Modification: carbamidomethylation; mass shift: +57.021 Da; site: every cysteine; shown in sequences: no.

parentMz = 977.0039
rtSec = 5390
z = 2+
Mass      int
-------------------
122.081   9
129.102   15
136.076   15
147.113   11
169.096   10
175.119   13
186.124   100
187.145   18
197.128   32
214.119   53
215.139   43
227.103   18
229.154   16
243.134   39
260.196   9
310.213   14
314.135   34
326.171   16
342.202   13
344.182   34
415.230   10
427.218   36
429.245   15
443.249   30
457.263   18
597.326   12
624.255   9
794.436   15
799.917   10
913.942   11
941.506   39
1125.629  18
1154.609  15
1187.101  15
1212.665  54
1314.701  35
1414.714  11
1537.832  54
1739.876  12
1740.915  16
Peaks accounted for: 147.113 (y1 +K); 260.196 (y2 +I); 794.436 (y7); 941.506 (y8 +F); 1125.629 (y10 +AL); 1212.665 (y11 +S); 1537.832 (y14 +PEV); 1739.876 (y16 +SD); 214.119 (b2 +NV); 129.102 (y1-18); 624.255 (b6-18); 186.124 (a2); 227.103 (int(PE)); 326.171 (int(PEV)); 597.326 (int(PEVSAL)); 136.076 (imm Y)
Top candidate: NVSDPEVSALFSQYGVIK
P(correct): 90%
Molecular formula: C88H137N21O29
Theoretical neutral mass: 1951.9891 Da
Precursor mass error: +2.1 ppm
Bond coverage: 8 of 17
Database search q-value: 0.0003
Species: Solanum lycopersicum
Order not fixed by the main ion series: N1-V2, S3-D4, P5-V7, A9-L10, S12-V16

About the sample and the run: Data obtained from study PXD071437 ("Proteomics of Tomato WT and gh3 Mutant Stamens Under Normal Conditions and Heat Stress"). Derived from Solanum lycopersicum. Recorded for this sample: strain: Micro-Tom; material: stamens from 10 mm floral buds. Protease: trypsin. MS instrument: Q Exactive.